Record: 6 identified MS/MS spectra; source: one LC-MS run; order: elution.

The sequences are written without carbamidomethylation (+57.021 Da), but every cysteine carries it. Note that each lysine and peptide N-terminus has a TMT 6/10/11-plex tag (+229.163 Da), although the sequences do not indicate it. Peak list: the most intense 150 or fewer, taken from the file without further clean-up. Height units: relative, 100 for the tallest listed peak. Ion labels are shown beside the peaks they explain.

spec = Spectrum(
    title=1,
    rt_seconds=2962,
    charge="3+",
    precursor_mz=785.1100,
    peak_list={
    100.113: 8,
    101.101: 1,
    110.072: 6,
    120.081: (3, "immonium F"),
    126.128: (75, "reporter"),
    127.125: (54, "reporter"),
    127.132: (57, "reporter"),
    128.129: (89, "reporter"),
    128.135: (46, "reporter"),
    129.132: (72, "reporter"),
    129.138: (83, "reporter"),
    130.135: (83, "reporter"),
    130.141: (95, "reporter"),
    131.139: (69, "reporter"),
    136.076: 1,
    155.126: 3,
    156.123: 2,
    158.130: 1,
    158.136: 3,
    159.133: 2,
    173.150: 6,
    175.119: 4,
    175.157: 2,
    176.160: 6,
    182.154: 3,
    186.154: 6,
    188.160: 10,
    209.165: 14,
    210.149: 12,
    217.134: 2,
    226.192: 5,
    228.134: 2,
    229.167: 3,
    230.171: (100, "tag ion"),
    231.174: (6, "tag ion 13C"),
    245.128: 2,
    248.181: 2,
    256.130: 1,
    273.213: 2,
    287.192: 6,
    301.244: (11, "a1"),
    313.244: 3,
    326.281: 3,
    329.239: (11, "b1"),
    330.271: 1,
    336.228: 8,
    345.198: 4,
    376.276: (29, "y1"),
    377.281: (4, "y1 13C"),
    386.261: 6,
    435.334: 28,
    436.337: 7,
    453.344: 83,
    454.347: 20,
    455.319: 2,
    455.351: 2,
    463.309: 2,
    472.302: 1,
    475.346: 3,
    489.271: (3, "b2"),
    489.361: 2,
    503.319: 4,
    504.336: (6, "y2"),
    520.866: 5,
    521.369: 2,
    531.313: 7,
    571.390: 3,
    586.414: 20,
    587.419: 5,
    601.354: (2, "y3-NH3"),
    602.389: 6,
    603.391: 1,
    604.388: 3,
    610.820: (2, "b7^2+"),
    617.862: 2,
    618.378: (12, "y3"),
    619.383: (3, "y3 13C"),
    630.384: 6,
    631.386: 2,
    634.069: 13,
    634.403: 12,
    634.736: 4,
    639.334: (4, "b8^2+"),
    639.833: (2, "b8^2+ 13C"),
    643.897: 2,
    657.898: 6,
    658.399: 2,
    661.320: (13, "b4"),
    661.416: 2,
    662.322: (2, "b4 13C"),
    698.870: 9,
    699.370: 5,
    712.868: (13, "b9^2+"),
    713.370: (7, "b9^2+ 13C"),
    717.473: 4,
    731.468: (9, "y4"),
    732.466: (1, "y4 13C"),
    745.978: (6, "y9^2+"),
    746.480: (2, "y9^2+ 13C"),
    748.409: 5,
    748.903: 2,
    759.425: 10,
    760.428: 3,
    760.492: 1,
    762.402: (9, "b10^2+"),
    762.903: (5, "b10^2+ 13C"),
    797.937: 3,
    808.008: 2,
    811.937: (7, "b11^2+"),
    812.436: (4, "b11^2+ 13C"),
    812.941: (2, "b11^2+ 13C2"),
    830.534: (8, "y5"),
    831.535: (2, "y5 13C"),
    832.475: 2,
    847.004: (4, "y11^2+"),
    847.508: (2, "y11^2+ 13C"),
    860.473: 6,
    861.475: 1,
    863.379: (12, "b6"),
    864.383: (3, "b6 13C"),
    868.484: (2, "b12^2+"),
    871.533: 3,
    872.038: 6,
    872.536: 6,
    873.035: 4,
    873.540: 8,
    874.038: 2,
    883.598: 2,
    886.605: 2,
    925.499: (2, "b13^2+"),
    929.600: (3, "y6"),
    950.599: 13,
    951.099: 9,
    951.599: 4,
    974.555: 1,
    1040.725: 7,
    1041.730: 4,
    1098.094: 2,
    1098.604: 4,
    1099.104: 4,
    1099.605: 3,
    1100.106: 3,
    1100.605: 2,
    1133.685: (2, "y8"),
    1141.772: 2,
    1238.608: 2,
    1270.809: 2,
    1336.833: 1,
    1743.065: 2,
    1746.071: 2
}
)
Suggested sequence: VCGDSDKGFVVINQK
Posterior probability: 0.99
Mods: only the fixed ones | Observed mass: 2352.308 Da | Stretches of unproven order: G3-D4, S5-D6

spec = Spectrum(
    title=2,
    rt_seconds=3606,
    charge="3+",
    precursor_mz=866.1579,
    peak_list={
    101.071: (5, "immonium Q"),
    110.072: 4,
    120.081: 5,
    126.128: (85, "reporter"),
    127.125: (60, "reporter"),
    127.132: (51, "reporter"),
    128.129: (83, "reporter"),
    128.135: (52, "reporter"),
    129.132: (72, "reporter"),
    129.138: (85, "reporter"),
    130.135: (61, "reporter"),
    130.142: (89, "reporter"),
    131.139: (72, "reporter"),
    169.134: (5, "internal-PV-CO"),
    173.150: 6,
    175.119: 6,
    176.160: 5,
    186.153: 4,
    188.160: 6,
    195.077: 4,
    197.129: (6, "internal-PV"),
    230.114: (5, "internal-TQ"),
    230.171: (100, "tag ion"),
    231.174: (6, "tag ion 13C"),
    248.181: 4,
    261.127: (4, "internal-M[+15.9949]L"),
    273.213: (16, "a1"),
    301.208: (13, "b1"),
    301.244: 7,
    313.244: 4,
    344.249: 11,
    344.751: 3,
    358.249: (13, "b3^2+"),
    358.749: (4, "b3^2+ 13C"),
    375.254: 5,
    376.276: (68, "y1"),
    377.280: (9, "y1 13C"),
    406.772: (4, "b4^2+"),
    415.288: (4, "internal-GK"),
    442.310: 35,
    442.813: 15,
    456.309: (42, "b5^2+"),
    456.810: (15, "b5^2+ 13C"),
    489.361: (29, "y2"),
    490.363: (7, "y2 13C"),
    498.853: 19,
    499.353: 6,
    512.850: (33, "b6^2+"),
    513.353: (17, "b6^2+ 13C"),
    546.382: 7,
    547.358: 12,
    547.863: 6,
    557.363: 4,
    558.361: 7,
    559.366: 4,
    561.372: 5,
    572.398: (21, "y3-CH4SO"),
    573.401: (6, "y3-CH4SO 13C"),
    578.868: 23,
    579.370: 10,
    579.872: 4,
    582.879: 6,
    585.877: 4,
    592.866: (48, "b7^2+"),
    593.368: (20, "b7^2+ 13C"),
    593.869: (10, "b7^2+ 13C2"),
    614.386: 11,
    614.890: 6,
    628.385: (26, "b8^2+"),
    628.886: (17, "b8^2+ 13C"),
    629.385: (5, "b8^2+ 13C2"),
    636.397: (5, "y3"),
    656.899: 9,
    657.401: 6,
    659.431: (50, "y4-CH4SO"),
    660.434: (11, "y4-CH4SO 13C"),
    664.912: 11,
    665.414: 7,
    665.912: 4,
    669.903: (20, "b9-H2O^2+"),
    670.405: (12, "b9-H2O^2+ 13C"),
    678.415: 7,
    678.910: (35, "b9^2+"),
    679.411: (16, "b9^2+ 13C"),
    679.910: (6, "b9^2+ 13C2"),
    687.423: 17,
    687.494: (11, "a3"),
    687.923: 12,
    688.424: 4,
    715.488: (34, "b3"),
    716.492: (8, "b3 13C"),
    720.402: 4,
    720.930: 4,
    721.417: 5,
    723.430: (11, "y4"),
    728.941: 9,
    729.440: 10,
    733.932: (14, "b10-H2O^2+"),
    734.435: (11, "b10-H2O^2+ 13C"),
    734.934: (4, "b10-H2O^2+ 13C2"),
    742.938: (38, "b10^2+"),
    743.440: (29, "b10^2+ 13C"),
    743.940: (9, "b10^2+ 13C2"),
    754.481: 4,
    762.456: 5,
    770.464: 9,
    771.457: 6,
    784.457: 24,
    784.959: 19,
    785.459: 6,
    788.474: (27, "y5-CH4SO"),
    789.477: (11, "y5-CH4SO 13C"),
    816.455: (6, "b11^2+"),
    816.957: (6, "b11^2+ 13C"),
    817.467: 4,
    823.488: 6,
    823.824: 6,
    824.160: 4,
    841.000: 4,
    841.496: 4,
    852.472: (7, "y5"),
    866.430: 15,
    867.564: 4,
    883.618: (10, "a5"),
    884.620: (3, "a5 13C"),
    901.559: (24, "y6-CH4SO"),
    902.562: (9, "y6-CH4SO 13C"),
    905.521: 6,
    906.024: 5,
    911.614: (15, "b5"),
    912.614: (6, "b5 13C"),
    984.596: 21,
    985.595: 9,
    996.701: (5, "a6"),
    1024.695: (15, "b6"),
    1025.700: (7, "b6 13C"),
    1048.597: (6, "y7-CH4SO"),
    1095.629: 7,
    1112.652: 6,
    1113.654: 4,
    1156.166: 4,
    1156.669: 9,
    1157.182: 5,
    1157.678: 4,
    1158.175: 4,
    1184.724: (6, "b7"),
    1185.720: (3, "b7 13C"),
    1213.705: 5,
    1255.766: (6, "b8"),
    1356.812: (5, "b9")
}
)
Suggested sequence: AGKPVICATQM[+15.9949]LESM[+15.9949]IK
Posterior probability: 0.99
Mods: oxidation on M11 and oxidation on M15 | Observed mass: 2595.452 Da | Stretches of unproven order: G2-K3

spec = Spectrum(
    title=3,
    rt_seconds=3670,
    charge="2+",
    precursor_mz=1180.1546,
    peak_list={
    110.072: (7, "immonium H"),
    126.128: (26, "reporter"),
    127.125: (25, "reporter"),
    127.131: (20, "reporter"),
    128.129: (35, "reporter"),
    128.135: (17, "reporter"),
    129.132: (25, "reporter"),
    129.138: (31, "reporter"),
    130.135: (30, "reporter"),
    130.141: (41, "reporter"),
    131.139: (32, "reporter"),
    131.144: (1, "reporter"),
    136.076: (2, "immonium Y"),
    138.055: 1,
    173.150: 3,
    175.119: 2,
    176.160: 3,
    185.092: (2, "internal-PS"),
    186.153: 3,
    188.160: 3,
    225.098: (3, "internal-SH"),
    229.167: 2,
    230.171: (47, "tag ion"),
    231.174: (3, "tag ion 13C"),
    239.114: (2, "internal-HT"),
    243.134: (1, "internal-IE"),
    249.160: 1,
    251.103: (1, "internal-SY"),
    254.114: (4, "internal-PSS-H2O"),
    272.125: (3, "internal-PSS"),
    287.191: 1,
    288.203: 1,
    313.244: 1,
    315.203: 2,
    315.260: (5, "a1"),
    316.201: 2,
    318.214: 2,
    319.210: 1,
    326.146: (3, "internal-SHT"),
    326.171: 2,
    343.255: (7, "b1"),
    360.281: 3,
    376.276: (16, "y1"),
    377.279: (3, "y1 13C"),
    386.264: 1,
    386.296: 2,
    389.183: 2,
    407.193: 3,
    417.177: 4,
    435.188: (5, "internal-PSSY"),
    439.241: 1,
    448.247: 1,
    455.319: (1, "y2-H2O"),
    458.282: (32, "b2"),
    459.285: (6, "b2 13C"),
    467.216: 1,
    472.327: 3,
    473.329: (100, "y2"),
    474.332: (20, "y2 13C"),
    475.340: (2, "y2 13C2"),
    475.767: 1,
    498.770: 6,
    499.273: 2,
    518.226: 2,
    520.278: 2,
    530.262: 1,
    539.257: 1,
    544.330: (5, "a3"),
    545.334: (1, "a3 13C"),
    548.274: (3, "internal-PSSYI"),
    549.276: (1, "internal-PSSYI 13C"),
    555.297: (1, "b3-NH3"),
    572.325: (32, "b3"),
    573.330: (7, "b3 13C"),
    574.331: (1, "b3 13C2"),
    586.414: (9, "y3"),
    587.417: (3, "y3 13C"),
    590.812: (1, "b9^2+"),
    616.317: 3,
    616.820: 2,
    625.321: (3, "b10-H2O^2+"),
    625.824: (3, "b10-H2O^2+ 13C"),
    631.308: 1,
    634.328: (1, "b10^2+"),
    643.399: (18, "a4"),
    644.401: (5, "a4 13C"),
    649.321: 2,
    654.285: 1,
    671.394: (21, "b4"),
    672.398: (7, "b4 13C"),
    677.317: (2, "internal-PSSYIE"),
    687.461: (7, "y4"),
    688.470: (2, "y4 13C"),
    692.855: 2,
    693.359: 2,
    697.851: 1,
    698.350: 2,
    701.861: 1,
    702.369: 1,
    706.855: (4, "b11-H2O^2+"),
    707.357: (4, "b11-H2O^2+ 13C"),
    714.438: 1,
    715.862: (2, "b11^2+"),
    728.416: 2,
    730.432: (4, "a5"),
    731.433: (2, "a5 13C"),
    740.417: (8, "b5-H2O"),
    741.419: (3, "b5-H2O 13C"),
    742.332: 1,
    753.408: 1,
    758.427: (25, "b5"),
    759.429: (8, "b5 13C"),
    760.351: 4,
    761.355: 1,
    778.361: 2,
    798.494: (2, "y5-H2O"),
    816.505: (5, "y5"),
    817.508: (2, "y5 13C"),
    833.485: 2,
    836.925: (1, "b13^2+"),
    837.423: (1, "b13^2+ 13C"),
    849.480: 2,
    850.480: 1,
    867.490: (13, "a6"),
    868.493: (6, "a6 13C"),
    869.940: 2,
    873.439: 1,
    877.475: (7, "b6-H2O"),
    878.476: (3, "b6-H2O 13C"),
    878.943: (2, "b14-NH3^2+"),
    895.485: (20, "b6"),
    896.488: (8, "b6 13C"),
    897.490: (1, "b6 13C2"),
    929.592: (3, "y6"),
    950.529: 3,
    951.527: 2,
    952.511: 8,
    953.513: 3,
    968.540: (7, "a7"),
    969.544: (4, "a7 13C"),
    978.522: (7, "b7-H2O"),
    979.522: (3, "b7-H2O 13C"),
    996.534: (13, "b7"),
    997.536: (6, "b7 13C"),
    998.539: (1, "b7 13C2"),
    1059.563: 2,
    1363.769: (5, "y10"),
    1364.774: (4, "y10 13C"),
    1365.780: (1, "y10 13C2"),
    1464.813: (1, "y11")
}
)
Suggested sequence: LDNVSHTPSSYIETLPK
Posterior probability: 0.99
Mods: only the fixed ones | Observed mass: 2358.295 Da | Stretches of unproven order: P8-S9

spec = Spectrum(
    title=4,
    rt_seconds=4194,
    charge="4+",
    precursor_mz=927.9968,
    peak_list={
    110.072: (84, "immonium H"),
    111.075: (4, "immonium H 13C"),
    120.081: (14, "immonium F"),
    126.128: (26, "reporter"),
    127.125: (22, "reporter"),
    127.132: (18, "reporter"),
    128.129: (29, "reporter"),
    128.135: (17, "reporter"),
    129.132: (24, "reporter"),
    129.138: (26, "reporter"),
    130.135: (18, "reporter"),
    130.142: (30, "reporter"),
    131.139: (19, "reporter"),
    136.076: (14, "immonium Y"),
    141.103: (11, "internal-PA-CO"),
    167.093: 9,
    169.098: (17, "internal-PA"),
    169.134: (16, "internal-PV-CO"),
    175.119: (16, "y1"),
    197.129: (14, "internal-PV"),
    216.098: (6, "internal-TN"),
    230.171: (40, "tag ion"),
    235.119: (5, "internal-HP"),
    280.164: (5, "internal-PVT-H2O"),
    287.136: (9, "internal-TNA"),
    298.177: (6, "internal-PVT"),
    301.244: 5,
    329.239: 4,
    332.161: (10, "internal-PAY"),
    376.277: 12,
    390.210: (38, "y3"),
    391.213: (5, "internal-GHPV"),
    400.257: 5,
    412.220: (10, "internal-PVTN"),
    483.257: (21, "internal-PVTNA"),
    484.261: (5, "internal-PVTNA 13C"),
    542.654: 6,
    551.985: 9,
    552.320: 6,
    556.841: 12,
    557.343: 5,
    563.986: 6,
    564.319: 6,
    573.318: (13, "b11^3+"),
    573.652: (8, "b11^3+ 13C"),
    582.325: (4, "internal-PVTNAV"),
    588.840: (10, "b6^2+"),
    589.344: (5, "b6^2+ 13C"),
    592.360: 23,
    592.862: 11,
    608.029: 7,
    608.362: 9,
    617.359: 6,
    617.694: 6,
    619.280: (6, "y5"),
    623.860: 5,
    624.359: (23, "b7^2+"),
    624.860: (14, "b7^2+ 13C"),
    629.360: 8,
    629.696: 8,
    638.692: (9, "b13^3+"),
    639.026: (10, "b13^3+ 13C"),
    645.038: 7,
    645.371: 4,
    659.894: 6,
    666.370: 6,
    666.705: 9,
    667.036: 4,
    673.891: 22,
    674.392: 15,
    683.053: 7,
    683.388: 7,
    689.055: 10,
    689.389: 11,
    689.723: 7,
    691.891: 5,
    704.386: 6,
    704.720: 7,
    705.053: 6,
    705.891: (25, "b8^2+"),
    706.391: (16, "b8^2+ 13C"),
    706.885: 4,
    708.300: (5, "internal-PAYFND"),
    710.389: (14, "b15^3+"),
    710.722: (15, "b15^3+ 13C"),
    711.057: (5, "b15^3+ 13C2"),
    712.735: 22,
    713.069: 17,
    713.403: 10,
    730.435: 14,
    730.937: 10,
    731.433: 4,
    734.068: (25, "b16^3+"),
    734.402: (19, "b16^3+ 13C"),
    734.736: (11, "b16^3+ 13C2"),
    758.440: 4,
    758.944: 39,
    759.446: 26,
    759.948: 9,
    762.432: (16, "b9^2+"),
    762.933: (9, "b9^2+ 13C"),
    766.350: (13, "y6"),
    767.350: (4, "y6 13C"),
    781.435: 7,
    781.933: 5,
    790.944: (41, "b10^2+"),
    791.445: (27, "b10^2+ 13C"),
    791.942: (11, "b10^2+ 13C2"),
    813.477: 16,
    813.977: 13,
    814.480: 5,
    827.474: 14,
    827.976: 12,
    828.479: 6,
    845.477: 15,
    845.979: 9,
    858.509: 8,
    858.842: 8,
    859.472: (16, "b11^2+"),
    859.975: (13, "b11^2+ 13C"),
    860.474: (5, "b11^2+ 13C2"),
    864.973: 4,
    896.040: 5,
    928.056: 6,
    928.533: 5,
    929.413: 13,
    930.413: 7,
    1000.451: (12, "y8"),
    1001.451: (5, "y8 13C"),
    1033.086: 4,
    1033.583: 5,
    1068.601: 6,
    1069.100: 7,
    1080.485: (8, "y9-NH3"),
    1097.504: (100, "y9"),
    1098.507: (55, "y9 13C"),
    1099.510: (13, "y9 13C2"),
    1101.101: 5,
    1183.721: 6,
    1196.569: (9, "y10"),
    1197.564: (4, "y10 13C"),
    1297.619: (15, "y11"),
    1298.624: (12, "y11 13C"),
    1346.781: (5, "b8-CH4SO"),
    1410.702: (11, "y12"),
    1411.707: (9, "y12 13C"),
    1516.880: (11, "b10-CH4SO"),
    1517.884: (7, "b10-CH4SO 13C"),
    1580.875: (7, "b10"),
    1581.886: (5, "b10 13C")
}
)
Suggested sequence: M[+15.9949]KEIAEAYLGHPVTNAVITVPAYFNDSQR
Posterior probability: 0.99
Mods: oxidation on M1 | Observed mass: 3707.958 Da | Stretches of unproven order: M1-E6, P12-V13, T14-N15, A22-Y23, N25-D26, S27-Q28

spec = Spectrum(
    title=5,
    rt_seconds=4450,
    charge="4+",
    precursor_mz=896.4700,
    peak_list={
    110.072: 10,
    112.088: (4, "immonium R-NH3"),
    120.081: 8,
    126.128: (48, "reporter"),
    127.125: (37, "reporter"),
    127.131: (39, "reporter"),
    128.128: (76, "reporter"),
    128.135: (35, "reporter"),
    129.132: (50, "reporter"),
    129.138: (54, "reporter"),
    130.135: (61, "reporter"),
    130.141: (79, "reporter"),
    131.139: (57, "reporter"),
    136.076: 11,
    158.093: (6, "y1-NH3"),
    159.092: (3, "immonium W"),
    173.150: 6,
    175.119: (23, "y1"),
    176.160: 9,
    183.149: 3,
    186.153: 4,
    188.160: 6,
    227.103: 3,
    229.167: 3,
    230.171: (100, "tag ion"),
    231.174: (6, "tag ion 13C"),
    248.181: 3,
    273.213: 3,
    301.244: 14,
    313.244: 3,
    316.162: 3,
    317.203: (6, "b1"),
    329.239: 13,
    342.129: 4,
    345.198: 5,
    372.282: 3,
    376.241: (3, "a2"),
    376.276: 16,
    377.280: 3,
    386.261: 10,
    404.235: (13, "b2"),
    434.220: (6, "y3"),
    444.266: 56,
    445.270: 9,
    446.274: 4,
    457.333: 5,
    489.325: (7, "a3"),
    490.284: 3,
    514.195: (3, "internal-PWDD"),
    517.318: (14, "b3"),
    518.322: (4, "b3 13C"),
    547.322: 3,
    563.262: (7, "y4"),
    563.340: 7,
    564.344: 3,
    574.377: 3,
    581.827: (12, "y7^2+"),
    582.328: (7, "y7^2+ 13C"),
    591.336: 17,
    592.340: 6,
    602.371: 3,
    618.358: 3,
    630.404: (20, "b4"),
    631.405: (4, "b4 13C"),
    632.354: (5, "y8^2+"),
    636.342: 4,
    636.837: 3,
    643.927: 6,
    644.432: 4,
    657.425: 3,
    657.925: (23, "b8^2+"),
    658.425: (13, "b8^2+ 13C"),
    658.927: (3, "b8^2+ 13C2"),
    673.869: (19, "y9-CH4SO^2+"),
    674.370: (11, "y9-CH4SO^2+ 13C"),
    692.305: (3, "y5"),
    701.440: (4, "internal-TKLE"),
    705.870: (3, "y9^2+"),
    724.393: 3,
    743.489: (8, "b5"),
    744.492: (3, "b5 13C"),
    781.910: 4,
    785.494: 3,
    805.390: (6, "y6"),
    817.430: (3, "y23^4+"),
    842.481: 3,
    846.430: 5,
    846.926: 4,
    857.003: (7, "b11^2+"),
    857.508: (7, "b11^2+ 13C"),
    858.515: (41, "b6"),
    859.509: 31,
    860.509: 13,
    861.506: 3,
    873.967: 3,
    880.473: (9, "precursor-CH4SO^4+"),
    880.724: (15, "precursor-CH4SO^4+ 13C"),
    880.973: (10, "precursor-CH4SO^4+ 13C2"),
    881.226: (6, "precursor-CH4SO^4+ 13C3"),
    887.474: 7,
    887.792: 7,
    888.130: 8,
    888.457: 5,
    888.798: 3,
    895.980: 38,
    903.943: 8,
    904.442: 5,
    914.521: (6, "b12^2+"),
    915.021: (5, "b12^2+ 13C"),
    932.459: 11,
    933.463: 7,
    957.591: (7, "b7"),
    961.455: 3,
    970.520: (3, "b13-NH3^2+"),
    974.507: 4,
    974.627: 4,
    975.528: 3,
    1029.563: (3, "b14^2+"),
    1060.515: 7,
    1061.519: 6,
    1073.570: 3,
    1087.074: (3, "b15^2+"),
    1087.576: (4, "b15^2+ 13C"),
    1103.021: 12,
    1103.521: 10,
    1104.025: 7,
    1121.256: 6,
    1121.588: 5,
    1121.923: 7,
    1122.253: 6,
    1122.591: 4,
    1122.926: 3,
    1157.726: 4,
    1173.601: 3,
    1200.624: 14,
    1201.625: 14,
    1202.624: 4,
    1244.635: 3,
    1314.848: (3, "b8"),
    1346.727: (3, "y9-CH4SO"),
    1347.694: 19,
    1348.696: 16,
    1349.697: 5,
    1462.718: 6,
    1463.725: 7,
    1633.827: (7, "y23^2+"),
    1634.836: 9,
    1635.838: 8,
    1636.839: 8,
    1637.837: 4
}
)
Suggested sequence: SSILLDVKPWDDETDM[+15.9949]TKLEECVR
Posterior probability: 0.90
Mods: oxidation on M16 | Observed mass: 3581.851 Da | Stretches of unproven order: P9-D11, E13-T14, C22-V23

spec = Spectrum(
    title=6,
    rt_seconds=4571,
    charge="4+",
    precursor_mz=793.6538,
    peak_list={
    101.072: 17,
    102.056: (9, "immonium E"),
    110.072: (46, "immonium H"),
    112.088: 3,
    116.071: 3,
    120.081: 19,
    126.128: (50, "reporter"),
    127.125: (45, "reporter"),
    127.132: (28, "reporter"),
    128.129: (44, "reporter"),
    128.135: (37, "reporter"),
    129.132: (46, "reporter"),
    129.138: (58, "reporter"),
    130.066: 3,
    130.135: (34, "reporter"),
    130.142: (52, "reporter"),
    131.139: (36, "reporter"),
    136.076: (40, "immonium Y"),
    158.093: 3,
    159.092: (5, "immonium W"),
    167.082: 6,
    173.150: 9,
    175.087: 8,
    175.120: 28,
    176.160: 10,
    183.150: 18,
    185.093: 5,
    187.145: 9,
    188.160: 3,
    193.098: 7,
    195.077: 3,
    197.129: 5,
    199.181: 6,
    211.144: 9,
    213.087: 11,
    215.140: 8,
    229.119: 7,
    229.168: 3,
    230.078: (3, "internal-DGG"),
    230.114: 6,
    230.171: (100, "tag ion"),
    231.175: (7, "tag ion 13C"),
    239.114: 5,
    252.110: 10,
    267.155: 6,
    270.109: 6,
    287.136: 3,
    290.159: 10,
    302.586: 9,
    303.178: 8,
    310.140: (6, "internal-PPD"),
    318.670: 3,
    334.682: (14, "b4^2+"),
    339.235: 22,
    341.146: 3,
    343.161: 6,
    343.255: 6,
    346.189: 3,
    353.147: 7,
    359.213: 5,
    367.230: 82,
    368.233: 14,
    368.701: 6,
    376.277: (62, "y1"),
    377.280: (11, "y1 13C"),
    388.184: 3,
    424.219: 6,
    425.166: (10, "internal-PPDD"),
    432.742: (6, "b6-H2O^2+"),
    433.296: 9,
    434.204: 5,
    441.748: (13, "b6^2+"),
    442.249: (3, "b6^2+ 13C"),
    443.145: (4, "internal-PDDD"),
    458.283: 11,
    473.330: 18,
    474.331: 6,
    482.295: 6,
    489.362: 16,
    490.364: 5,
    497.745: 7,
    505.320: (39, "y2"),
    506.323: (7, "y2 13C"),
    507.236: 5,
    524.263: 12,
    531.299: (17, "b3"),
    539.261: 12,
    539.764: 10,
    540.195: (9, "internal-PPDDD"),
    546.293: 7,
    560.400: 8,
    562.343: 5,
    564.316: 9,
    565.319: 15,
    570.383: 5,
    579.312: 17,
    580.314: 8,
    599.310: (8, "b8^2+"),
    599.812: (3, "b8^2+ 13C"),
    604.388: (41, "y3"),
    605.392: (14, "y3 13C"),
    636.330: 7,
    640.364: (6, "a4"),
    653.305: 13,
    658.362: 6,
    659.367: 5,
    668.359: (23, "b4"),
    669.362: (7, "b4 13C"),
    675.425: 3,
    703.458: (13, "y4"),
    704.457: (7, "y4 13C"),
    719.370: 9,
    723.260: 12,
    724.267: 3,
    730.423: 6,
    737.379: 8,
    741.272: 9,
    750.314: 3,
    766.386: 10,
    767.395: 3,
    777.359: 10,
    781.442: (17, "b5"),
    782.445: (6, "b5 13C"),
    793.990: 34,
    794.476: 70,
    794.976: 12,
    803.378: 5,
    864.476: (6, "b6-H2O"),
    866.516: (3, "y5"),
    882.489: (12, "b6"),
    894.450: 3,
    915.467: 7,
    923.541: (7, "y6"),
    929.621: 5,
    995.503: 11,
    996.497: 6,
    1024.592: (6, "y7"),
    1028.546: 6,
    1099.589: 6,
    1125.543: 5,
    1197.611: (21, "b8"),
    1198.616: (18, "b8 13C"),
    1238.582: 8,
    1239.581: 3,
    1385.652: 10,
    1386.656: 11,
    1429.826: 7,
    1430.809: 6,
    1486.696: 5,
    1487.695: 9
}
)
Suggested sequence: DSVHLTWEPPDDDGGSPLTGYVVEK
Posterior probability: 0.90
Mods: only the fixed ones | Observed mass: 3170.586 Da | Stretches of unproven order: D1-V3, W7-E8, P9-L18

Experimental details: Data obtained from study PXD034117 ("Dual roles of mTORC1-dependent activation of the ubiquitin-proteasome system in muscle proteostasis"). Taxonomy: Mus musculus. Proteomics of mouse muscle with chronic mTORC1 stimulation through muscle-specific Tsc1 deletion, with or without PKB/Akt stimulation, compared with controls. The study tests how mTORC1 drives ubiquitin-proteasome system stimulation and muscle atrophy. Gastrocnemius or tibialis anterior lysed in SDC, trypsin digested, TMT 10-plex labeled, high-pH fractionated into 12 fractions; nanoLC (EASY-nLC 1000, C18, 90 min gradient) on Q Exactive HF, HCD. Sample conditions: material: skeletal muscle. Protein cleavage by trypsin. Instrument used: Q Exactive HF.